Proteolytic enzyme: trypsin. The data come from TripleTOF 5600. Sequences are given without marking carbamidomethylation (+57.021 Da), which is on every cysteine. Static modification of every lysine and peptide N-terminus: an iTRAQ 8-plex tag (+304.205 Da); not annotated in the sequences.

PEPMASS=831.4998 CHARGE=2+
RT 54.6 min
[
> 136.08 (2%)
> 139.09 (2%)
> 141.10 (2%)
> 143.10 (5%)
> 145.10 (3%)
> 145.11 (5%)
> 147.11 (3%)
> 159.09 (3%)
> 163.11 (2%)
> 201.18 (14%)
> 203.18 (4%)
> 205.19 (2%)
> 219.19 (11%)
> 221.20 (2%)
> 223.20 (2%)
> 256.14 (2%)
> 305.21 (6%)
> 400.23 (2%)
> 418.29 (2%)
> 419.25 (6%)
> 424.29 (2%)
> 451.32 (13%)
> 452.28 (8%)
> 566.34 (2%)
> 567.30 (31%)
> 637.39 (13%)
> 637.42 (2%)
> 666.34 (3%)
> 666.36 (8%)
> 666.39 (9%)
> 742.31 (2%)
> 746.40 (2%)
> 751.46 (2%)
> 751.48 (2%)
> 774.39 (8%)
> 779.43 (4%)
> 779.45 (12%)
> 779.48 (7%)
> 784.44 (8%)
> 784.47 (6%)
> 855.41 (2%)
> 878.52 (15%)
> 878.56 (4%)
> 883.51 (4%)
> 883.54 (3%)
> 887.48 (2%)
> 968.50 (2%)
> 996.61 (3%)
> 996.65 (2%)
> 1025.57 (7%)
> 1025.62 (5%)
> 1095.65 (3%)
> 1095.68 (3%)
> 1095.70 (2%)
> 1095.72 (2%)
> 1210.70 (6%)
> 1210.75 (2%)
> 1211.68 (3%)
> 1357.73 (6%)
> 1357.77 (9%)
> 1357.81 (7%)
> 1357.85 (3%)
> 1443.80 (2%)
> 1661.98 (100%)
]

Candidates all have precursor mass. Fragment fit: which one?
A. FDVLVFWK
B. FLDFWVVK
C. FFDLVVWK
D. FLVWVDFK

A
Number of matched b and y ions: 14 for A, 4 for B, 6 for C and 4 for D.

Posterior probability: 99%
Interpreted peaks:
451.32: y1 +K
637.39: y2 +W
784.47: y3 +F
883.54: y4 +V
996.61: y5 +L
1095.68: y6 +V
1210.70: y7 +D
452.28: b1 +F
567.30: b2 +D
666.36: b3 +V
779.45: b4 +L
878.52: b5 +V
1025.62: b6 +F
1211.68: b7 +W
424.29: a1
751.46: a4
1661.98: prec
159.09: Imm-W
305.21: whole tag